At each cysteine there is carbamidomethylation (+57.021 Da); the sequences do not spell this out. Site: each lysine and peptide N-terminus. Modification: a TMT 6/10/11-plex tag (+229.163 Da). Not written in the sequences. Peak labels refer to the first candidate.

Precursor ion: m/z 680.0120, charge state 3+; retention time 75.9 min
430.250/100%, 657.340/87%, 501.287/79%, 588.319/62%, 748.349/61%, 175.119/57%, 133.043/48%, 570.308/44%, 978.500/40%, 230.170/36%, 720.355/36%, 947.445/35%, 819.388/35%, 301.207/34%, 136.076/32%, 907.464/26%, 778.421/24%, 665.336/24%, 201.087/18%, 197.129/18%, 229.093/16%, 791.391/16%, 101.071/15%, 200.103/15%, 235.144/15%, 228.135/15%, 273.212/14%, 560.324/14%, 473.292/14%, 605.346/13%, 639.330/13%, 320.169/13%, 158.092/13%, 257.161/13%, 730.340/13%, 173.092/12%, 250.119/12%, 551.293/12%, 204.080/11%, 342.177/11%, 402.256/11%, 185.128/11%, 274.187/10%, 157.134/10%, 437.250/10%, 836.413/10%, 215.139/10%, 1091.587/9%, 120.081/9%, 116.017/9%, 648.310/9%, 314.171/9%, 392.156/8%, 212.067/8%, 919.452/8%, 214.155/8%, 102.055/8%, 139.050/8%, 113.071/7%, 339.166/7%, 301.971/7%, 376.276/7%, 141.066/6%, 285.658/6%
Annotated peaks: 101.071 is Imm-Q; 102.055 is Imm-E; 133.043 is Imm-C(cam); 136.076 is Imm-Y; 157.134 is LA-28 internal; 158.092 is y1-17; 173.092 is EA-28 internal; 175.119 is y1; 185.128 is LA internal; 200.103 is AQ internal; 201.087 is EA internal; 228.135 is LN internal; 229.093 is NN internal; 230.170 is tag ion; 257.161 is y2-17; 273.212 is a1; 274.187 is y2; 301.207 is b1; 314.171 is LAE internal; 342.177 is LNN internal; 392.156 is NNY internal; 402.256 is a2; 430.250 is b2; 437.250 is y3; 473.292 is a3; 501.287 is b3; 551.293 is y4; 560.324 is a4; 570.308 is b4-18; 588.319 is b4; 648.310 is y5-17; 665.336 is y5; 720.355 is a5; 730.340 is b5-18; 748.349 is b5; 778.421 is y6; 791.391 is a6; 819.388 is b6; 907.464 is y7; 919.452 is a7; 947.445 is b7; 978.500 is y8; 1091.587 is y9
Call: AEASCAQLAELNNYVR
Confidence in the match: 99%
Modifications: only the fixed ones | Elemental formula: C83[13C]4H141N24[15N]O29S | Theoretical neutral mass: 2037.0152 Da | Intensity explained: 79% | Backbone bonds with an ion: 15 of 15 | Source protein: E1 ubiquitin-activating enzyme (Uba1, Q8T0L3) | Protein's organism: Drosophila melanogaster | Neutral mass: 2037.014 Da

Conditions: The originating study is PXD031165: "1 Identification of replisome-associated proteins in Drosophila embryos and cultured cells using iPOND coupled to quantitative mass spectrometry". Sampled organism(s): Drosophila melanogaster. Protease: trypsin. The fragmentation method was HCD.